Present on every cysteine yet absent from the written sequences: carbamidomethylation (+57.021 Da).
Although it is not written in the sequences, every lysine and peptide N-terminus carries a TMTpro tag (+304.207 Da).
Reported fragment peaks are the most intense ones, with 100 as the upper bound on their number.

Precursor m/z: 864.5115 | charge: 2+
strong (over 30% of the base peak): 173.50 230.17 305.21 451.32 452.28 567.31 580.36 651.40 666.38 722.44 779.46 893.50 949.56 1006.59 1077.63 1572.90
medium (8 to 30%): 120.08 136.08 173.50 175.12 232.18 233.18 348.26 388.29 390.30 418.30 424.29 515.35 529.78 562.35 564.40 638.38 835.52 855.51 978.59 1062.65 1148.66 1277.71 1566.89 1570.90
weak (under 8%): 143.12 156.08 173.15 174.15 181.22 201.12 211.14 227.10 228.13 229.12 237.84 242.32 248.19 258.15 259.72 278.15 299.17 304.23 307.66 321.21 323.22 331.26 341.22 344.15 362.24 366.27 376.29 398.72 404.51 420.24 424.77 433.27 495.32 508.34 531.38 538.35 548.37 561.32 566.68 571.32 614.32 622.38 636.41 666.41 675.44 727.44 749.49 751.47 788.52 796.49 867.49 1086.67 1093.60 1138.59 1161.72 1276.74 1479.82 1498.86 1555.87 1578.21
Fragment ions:
451.32	y1
580.36	y2
651.40	y3
722.44	y4
835.52	y5
949.56	y6
1062.65	y7
1161.72	y8
1276.74	y9
452.28	b1
567.31	b2
666.38	b3
779.46	b4
893.50	b5
1006.59	b6
1077.63	b7
1148.66	b8
1277.71	b9
562.35	y2-H2O
424.29	a1
638.38	a3
751.47	a4
978.59	a6
855.51	precursor-H2O^2
228.13	IN internal
299.17	NLA internal
341.22	INL internal
120.08	imm F
305.21	intact tag
Candidates:
  FDVINLAAEK (prob. 0.99)
Monoisotopic mass: 1727.0115 Da
Precursor error: -1.7 ppm
Matched intensity: 59%
Bond coverage: 9 of 9
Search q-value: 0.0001
Neutral mass: 1727.008 Da
Stretches of unproven order: none

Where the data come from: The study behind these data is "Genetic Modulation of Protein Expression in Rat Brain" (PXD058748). The sample is from Rattus norvegicus. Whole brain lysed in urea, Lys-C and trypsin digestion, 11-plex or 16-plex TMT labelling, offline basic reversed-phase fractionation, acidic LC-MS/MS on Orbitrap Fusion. Sample conditions: material: whole brain. Proteins were digested with trypsin. Spectra were recorded on Orbitrap Fusion using HCD fragmentation.